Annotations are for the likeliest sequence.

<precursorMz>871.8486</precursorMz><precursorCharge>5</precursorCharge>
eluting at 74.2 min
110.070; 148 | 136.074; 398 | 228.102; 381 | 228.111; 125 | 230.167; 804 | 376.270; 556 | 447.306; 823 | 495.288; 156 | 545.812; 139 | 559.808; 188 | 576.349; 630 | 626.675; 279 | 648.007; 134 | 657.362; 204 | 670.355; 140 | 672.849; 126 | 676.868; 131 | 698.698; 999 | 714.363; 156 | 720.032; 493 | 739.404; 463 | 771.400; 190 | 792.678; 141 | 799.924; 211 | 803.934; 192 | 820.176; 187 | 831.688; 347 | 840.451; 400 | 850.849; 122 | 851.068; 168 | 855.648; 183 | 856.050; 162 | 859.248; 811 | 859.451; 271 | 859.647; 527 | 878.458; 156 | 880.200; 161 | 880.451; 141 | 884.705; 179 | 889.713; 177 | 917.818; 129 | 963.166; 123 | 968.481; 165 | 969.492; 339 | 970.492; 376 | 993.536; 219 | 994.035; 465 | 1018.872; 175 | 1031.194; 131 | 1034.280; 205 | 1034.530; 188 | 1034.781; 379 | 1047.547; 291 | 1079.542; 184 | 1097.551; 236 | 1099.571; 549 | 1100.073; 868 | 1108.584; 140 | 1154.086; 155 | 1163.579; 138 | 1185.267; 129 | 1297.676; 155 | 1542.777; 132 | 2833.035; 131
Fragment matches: 136.074 is Y immonium, 230.167 is cleaved tag, 376.270 is y1+, 447.306 is y2+, 495.288 is b4++, 559.808 is b5++, 576.349 is y3+, 648.007 is b10+++, 657.362 is int. PDSK[+229.1629], 714.363 is y10-NH3++, 720.032 is b12+++, 739.404 is y4+, 771.400 is y11++, 840.451 is y5+, 969.492 is y6+, 970.492 is y6+ isotope, 993.536 is y13++, 994.035 is y13++ isotope, 1079.542 is b12++, 1097.551 is y7+, 1099.571 is y15++, 1100.073 is y15++ isotope, 1297.676 is y9+
Assignment: [+229.1629]-C[+57.0215]K[+229.1629]LEEM[+15.9949]GFK[+229.1629]DTDPDSK[+229.1629]PFSLQETYEAK[+229.1629]
Match probability: 0.99
PTMs: a TMT 6/10/11-plex tag on the N-terminus, carbamidomethylation on C1, a TMT 6/10/11-plex tag on K2, oxidation on M6, a TMT 6/10/11-plex tag on K9, a TMT 6/10/11-plex tag on K16 and a TMT 6/10/11-plex tag on K27 | Chemical formula: C179[13C]20H313N38[15N]5O60S2 | Calculated monoisotopic mass: 4354.2727 Da | Bond coverage: 14 of 26 | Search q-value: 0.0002 | Measured neutral mass: 4354.207 Da

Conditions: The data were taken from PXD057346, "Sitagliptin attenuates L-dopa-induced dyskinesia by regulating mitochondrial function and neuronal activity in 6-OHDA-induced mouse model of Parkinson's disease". Sample from Mus musculus. Conditions of this sample: run type: fraction series; material: striatum; mixed conditions: vehicle + L-dopa and sitagliptin + L-dopa; fraction: fraction 05. Proteins were cut into peptides with trypsin. Spectra were recorded on Orbitrap Exploris 240 using HCD fragmentation.